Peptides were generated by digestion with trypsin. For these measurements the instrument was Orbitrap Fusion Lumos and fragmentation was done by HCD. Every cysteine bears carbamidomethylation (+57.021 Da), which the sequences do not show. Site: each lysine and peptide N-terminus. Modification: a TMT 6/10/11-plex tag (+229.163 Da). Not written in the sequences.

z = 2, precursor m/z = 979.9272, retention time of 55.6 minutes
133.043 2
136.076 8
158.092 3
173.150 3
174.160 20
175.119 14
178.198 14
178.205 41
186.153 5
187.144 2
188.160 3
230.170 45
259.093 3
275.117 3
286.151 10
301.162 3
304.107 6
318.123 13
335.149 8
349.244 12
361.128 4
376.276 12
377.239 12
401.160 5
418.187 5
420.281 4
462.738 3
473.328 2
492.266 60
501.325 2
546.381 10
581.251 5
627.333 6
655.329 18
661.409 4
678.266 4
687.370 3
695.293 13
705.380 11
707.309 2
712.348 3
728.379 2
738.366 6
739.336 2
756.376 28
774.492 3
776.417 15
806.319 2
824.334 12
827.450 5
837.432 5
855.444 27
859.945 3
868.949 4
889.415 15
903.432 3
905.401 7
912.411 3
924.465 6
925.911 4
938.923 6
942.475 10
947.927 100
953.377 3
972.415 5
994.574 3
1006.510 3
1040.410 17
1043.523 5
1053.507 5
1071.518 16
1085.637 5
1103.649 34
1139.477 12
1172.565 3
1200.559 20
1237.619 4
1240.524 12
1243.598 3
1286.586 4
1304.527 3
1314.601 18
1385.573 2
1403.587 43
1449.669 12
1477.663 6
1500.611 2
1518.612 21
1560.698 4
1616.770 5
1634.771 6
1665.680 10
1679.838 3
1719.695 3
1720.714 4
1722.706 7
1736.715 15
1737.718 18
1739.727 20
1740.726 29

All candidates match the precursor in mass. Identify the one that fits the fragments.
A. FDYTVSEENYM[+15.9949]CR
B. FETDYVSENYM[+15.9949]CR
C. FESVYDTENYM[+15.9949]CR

A, peptide FDYTVSEENYM[+15.9949]CR. The number of matched b and y ions is 13 for A, 7 for B and 8 for C.

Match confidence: 99%
Peaks accounted for:
parent-CH4SO 2+ 947.93
b2 492.27
cleaved tag 230.17
y11-CH4SO 1403.59
b4 756.38
b5 855.44
y12-CH4SO 1518.61
b8 1200.56
b9 1314.60
b3 655.33
y8-CH4SO 1040.41
b7 1071.52
y1 175.12
y5-CH4SO 695.29
y2-NH3 318.12
y10-CH4SO 1240.52
a10 1449.67
a1 349.24
y6-CH4SO 824.33
y9-CH4SO 1139.48
b1 377.24
b6 942.48
immonium Y 136.08
y2 335.15
b4-H2O 738.37
b10 1477.66
a3 627.33
b6-H2O 924.47
y4-CH4SO 581.25
y3-CH4SO 418.19
b5-H2O 837.43
a5 827.45
b7-H2O 1053.51
a7 1043.52
b11-CH4SO 1560.70
a8 1172.57
y7-CH4SO 953.38
y1-NH3 158.09
y10 1304.53
immonium C(cam) 133.04
a4 728.38